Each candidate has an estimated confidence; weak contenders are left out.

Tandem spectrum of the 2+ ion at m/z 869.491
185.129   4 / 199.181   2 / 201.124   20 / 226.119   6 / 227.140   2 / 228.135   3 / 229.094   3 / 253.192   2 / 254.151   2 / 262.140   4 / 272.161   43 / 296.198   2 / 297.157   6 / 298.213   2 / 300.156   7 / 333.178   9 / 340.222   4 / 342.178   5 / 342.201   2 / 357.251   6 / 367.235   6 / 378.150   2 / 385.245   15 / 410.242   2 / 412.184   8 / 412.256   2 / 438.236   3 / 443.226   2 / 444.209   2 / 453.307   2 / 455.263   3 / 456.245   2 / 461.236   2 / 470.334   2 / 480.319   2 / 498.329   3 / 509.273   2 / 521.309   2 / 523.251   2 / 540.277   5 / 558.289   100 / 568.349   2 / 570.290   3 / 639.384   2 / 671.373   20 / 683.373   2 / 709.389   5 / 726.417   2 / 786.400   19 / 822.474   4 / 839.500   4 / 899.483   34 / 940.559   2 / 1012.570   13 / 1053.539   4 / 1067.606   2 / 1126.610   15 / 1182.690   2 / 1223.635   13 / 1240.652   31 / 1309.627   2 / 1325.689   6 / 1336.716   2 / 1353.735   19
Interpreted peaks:
m/z 262.140: y2 +DK
m/z 333.178: y3 +A
m/z 461.236: y4 +Q
m/z 558.289: y5 +P
m/z 671.373: y6 +I
m/z 786.400: y7 +D
m/z 899.483: y8 +L
m/z 1012.570: y9 +L
m/z 1126.610: y10 +N
m/z 1240.652: y11 +N
m/z 1353.735: y12 +L
m/z 201.124: b2 +SL
m/z 272.161: b3 +A
m/z 385.245: b4 +L
m/z 498.329: b5 +L
m/z 726.417: b7 +NN
m/z 839.500: b8 +L
m/z 1067.606: b10 +LD
m/z 443.226: y4-H2O
m/z 444.209: y4-NH3
m/z 540.277: y5-H2O
m/z 1223.635: y11-NH3
m/z 1336.716: y12-NH3
m/z 254.151: b3-H2O
m/z 367.235: b4-H2O
m/z 480.319: b5-H2O
m/z 709.389: b7-NH3
m/z 822.474: b8-NH3
m/z 357.251: a4
m/z 470.334: a5
m/z 185.129: int LA
m/z 226.119: int PQ
m/z 228.135: int LN
m/z 229.094: int NN
m/z 297.157: int PQA
m/z 298.213: int LAL
m/z 342.178: int LNN
m/z 342.201: int LLD
m/z 410.242: int IPQA
m/z 412.184: int PQAD
m/z 412.256: int ALLN
m/z 455.263: int LLNN
m/z 456.245: int NLLD
Peptide call: SLALLNNLLDIPQADK (confidence 99%)
Formula: C77H132N20O25; Observed mass: 1736.967 Da

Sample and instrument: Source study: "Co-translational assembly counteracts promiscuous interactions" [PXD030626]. Taxon: Saccharomyces cerevisiae. Recorded for this sample: material: affinity pull-down eluate. The peptides come from proteins digested with trypsin. Analysis was carried out on Orbitrap Fusion Lumos. Charge deconvolution was applied to those fragments whose charge was readable.